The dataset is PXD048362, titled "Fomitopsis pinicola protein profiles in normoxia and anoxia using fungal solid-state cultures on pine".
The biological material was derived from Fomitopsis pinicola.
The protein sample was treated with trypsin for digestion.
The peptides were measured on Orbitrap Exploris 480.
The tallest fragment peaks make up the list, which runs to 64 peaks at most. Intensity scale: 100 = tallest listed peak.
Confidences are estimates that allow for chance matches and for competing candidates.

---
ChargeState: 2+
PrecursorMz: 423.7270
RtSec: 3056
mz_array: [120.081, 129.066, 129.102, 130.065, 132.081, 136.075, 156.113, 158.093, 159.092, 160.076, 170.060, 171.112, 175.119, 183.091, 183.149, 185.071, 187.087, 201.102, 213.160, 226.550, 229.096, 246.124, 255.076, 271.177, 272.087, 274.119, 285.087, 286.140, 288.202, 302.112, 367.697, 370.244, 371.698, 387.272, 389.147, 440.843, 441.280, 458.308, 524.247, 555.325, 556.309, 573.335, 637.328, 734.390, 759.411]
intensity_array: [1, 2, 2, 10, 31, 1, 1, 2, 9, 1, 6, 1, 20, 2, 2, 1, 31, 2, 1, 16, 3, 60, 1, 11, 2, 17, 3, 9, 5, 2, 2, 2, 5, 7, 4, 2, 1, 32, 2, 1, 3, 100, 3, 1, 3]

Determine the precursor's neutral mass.
Evaluating 2 × (m/z − 1.00728) gives 845.439 Da.

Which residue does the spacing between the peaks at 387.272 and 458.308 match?
The gap equals 71.036 and corresponds to alanine (A), which has a residue mass of 71.037.

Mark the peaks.
* 158.093 = y1-NH3
* 159.092 = immonium W
* 171.112 = int AV
* 175.119 = y1
* 213.160 = int VL
* 246.124 = a2
* 271.177 = y2-NH3
* 274.119 = b2
* 286.140 = int DAV
* 288.202 = y2
* 302.112 = int WD
* 370.244 = y3-NH3
* 371.698 = y6-NH3++
* 387.272 = y3
* 389.147 = b3
* 441.280 = y4-NH3
* 458.308 = y4
* 555.325 = y5-H2O
* 556.309 = y5-NH3
* 573.335 = y5
* 759.411 = y6

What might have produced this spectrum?
SWDAVLR (firm, 99%)

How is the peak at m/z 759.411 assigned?
m/z: 759.411 | Ion: y6 | Description: the last 6 residues (WDAVLR), charge 1+

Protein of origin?
Thiamin diphosphate-binding protein (DAEQUDRAFT_722338, A0A165TBQ1, Daedalea quercina), residues 535 to 541 (other genes whose proteins hold it: 1).

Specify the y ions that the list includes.
y1, y2, y3, y4, y5 and y6.